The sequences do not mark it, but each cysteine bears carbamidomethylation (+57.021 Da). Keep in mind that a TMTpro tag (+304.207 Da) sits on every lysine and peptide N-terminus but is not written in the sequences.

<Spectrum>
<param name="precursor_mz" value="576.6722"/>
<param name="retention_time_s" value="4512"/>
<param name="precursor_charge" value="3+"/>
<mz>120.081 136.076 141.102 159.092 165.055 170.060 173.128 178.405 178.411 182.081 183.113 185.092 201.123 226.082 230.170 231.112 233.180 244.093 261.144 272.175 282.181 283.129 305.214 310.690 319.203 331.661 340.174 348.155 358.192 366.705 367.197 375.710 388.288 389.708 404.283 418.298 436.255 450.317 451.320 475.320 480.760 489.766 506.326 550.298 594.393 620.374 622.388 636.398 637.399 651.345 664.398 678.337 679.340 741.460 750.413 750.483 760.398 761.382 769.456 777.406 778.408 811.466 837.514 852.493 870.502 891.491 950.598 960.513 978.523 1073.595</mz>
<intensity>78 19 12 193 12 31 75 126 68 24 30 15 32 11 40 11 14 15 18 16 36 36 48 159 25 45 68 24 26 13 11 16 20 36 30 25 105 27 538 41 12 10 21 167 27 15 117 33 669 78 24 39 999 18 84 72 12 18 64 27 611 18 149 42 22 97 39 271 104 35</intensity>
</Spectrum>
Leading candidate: MNEVISLWK
Assignment confidence: 0.99
PTMs: only the fixed ones
Elemental formula: C67[13C]14H132N14[15N]4O20S
Precursor error: +0.6 ppm
Intensity explained: 77%
Cleavages seen: 8 of 8
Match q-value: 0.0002
Observed mass: 1726.995 Da
Order not fixed by the main ion series: none
Peak labels: 451.320 (y1), 637.399 (y2), 319.203 (y2^2+), 750.483 (y3), 837.514 (y4), 950.598 (y5), 436.255 (b1), 550.298 (b2), 679.340 (b3), 778.408 (b4), 891.491 (b5), 978.523 (b6), 620.374 (y2-NH3), 310.690 (y2-NH3^2+), 760.398 (b4-H2O), 761.382 (b4-NH3), 960.513 (b6-H2O), 1073.595 (b7-H2O), 651.345 (a3), 750.413 (a4), 173.128 (internal IS-CO), 183.113 (internal IS-H2O), 201.123 (internal IS), 226.082 (internal NE-H2O), 244.093 (internal NE), 159.092 (imm. W), 305.214 (tag ion)

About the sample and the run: In terms of species, the sample is from Homo sapiens. Digestion: trypsin. Precursors were fragmented using HCD; instrument: Orbitrap Fusion Lumos.